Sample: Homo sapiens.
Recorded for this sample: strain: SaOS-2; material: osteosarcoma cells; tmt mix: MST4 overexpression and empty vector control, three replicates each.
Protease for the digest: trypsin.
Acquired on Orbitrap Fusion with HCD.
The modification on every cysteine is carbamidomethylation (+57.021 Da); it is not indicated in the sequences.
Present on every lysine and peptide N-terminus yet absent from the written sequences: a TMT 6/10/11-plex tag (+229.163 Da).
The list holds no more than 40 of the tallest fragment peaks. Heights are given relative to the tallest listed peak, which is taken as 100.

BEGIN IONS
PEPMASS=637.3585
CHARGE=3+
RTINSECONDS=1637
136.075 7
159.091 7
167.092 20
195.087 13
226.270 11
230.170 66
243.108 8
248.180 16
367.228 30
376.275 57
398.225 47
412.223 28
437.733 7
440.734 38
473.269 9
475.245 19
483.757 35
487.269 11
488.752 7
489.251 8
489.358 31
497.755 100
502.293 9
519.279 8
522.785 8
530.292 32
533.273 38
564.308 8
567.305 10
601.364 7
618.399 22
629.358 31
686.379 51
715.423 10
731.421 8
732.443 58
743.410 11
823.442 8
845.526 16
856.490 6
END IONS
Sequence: HYVGHGNAINELK
Confidence: very high, 99%
Alternative assignments: -
Mods: only the fixed ones
Precursor error: -2.0 ppm
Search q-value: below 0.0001
Taxon: Homo sapiens
Neutral mass: 1909.054 Da
Fragment assignments: immonium Y = 136.075; GH-CO internal = 167.092; GH internal = 195.087; cleaved tag = 230.170; GNA internal = 243.108; b1 = 367.228; y1 = 376.275; b5^2+ = 412.223; b6^2+ = 440.734; b7-H2O^2+ = 488.752; b7-H2O^2+ iso1 = 489.251; y2 = 489.358; b7^2+ = 497.755; a2 = 502.293; b2 = 530.292; b8^2+ = 533.273; a3 = 601.364; y3 = 618.399; b3 = 629.358; b4 = 686.379; y4-NH3 = 715.423; y4 = 732.443; b5 = 823.442; y5 = 845.526